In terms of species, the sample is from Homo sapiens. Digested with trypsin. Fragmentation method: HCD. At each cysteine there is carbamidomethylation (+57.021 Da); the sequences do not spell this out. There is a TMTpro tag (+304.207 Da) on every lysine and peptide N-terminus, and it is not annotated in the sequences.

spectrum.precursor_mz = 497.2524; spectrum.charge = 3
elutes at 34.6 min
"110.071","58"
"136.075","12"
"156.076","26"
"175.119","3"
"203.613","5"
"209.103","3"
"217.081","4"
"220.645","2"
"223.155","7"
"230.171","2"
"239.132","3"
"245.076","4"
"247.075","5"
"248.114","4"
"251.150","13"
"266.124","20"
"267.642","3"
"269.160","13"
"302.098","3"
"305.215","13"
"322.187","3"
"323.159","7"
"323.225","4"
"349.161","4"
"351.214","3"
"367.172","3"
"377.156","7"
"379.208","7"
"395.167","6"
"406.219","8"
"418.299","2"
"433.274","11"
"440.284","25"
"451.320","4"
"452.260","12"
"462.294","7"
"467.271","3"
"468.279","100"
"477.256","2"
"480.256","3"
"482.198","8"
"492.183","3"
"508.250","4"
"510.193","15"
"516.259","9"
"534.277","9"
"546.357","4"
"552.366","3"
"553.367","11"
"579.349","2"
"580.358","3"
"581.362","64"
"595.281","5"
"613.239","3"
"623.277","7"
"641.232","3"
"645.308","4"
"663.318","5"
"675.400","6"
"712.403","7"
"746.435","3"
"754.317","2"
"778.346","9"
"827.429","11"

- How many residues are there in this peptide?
  Its length is 10 residues.

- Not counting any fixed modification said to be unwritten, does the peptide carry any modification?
  No, nothing to report.

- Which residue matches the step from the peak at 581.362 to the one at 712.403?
  The difference is 131.041, which corresponds to methionine (M), residue mass 131.040.

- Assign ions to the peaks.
  b_1: 468.279
b_2: 581.362
Imm-H: 110.071
y_1: 156.076
a_1: 440.284
internal-GAH: 266.124
y_2-H2O: 251.150
intact tag: 305.215
y_2: 269.160
Imm-Y: 136.075
a_2: 553.367
b_4: 827.429
y_5: 534.277
y_7: 778.346
y_3: 406.219
internal-GAHL: 379.208
y_6-H2O^2: 323.159
b_3: 712.403
internal-EGAH: 395.167
internal-MD: 247.075
y_6: 663.318
y_3^2: 203.613
internal-DE: 245.076
internal-DE-CO: 217.081
y_6-H2O: 645.308
internal-AH: 209.103
internal-AHL: 322.187
internal-DEG: 302.098
y_4^2: 239.132
y_5^2: 267.642
y_4: 477.256

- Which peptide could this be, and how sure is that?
  - YLMDEGAHLH - 0.99